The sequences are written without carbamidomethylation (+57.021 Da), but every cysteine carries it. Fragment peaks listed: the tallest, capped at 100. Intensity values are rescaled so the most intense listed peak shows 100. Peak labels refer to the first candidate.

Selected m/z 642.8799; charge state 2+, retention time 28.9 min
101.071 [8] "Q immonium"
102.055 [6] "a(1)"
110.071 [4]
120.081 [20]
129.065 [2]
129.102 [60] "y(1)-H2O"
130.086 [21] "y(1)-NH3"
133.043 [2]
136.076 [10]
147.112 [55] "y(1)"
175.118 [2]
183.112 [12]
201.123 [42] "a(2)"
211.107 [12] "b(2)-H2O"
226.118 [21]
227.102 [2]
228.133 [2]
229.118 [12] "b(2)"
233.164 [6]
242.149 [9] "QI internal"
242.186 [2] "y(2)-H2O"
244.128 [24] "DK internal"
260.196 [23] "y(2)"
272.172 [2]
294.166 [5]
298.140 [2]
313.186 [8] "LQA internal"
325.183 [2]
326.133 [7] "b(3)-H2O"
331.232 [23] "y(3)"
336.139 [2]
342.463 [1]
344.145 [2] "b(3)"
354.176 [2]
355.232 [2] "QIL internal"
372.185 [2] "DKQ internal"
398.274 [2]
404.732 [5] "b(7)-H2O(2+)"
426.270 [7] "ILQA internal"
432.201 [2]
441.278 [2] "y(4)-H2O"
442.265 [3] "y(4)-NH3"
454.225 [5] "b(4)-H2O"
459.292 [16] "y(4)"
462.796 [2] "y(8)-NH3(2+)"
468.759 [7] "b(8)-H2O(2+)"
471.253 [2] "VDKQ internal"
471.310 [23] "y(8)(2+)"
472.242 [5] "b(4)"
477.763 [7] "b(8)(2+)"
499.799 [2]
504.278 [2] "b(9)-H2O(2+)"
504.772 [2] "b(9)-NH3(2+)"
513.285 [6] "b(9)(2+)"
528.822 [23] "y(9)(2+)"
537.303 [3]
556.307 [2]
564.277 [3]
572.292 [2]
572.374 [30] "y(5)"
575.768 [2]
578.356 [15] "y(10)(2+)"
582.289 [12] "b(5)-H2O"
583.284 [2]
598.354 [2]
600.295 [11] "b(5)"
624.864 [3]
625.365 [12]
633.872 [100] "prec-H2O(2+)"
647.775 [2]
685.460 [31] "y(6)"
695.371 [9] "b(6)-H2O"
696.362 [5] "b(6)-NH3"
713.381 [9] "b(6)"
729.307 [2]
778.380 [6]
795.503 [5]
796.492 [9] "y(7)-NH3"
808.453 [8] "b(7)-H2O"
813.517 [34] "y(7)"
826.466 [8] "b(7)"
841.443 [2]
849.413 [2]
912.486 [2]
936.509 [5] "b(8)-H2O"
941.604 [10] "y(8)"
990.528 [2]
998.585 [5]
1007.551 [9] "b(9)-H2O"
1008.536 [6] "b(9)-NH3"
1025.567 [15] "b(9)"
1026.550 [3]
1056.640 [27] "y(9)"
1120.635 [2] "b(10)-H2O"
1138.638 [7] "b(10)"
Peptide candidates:
1. EVDKQILQAIK	firm, 99%
Mods: none | Molecular formula: C57H101N15O18 | Theoretical neutral mass: 1283.7449 Da | Mass error: +0.3 ppm | Share of listed intensity explained: 83% | Bonds covered: 10 of 10 | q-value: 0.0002 | Precursor neutral mass: 1283.745 Da | Order not fixed by the main ion series: none

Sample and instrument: Sample details: material: salivary glands (mature females); extract: soluble protein, trypsin digest. Protease: trypsin. Instrument = Q Exactive Plus.